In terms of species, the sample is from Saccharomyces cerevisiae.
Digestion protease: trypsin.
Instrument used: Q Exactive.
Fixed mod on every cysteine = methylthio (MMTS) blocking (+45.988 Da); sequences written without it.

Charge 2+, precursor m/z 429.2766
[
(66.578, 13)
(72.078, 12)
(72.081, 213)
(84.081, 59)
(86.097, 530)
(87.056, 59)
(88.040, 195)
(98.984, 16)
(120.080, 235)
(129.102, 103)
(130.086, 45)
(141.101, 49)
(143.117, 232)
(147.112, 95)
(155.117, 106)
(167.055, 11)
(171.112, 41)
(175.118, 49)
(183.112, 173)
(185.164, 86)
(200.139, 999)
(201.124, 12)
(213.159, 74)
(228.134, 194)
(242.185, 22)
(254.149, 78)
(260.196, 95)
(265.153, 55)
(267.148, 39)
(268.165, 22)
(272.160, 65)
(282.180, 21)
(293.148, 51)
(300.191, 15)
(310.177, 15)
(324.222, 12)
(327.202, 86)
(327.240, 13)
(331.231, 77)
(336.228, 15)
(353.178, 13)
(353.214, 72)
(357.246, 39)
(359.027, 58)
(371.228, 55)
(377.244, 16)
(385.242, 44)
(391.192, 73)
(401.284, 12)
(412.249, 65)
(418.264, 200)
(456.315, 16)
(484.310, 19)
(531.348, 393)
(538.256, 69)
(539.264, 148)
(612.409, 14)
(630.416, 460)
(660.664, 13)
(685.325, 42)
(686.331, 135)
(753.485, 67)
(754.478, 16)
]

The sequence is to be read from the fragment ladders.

The precursor appears at m/z 429.2766 with charge 2+; its neutral mass is 856.539 Da.

From a start of water plus a proton (19.018), the y ions read from the C-terminal end:
y1 147.112: +128.094 = K
y2 260.196: +113.084 = L/I
y3 331.231: +71.035 = A
y4 418.264: +87.033 = S
y5 531.348: +113.084 = L/I
y6 630.416: +99.068 = V
From the final y ion to the full peptide (MH+): 227.13 = maybe A + R, or L/I + N, or Q + V; order not shown

The b series is read from the N-terminus and starts from a proton (1.007):
b2 228.134: +227.127 = maybe A + R, or L/I + N, or Q + V; order not shown
b3 327.202: +99.068 = V

Partial sequence: [227.127 Da]VLSALK. Each L may be isoleucine.

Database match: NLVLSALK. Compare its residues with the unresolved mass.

227.127: NL, 227.127 by calculation
Calculated mass 856.538 Da; observed 856.539 Da.

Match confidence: 0.99
Peaks accounted for:
* 200.139 = a2
* 86.097 = Imm-L/I
* 630.416 = y6
* 531.348 = y5
* 72.081 = Imm-V
* 418.264 = y4
* 228.134 = b2
* 129.102 = y1-H2O
* 147.112 = y1
* 260.196 = y2
* 327.202 = b3
* 185.164 = internal LV-CO
* 254.149 = internal LSA-H2O
* 331.231 = y3
* 213.159 = internal LV
* 272.160 = internal LSA
* 84.081 = Imm-K-NH3
* 87.056 = a1
* 371.228 = internal VLSA
* 130.086 = y1-NH3
* 385.242 = internal LSAL
* 242.185 = y2-H2O
* 282.180 = internal VLS-H2O
* 310.177 = b3-NH3
* 300.191 = internal VLS
* 612.409 = y6-H2O
* 201.124 = y4-NH3²⁺